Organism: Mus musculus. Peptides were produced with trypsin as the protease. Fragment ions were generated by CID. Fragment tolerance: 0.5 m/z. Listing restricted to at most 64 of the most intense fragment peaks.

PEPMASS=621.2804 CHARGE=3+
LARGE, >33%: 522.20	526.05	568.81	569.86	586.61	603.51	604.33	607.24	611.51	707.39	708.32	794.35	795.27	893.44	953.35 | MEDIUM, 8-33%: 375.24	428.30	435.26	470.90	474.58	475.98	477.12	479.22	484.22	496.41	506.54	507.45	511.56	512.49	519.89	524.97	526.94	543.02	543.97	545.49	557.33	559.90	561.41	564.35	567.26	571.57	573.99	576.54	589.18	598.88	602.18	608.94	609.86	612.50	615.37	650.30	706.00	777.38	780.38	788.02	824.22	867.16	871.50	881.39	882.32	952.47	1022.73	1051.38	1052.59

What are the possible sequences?
1) QSSGSEQHGAVSGQSSGSGK | very high

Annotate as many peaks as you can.
y5 = 435.26, y6 = 522.20, y7 = 650.30, y8 = 707.39, y9 = 794.35, y10 = 893.44, y12++ = 511.56, y17++ = 780.38, b13++ = 607.24, y9-NH3 or b17-H2O++ = 777.38, y18++ or b8-NH3 = 824.22

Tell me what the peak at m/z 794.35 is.
The ion y9 gives the peak at m/z 794.35; it corresponds to the last 9 residues (SGQSSGSGK), charge 1+.

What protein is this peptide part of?
Filaggrin-2 (Flg2, Q2VIS4), residues 542 to 561.

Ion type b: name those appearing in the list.
b13.